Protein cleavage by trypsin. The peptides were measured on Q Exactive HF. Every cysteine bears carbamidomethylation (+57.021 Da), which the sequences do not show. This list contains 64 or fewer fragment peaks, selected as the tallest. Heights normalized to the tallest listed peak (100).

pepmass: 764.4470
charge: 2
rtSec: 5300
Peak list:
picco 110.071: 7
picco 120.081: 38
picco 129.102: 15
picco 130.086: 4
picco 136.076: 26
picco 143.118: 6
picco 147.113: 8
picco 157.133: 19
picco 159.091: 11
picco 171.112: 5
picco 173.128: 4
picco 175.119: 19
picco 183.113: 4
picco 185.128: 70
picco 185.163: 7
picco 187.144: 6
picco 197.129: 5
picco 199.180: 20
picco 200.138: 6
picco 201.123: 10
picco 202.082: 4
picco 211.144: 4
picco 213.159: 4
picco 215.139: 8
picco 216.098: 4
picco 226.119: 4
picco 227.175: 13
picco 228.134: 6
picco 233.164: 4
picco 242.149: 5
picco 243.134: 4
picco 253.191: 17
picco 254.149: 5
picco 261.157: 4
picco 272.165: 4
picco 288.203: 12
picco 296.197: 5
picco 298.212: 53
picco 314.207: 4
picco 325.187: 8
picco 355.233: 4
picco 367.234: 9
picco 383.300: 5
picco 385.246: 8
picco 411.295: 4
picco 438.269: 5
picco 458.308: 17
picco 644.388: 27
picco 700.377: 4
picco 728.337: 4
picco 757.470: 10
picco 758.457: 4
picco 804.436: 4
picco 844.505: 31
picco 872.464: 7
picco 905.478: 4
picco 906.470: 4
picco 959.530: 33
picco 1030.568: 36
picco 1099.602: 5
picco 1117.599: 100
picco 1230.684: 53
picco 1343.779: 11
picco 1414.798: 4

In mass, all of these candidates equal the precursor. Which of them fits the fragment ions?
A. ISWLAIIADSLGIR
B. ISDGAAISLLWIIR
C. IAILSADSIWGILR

Pick C, IAILSADSIWGILR. Matched fragment ions of the b and y series: 6 for A, 4 for B and 15 for C.

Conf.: 99%
Peak labels: GI-CO internal at 143.118, a2 at 157.133, imm(W) at 159.091, GI internal at 171.112, LS-CO internal at 173.128, y1 at 175.119, LS-H2O internal at 183.113, b2 at 185.128, IL-CO internal at 199.180, LS internal at 201.123, IL internal at 227.175, y2 at 288.203, ILS-H2O internal at 296.197, b3 at 298.212, ILS internal at 314.207, a4 at 383.300, AILS internal at 385.246, b4 at 411.295, y4 at 458.308, y5 at 644.388, y6 at 757.470, y7 at 844.505, y8 at 959.530, y9 at 1030.568, y10 at 1117.599, y11 at 1230.684, y12 at 1343.779, y13 at 1414.798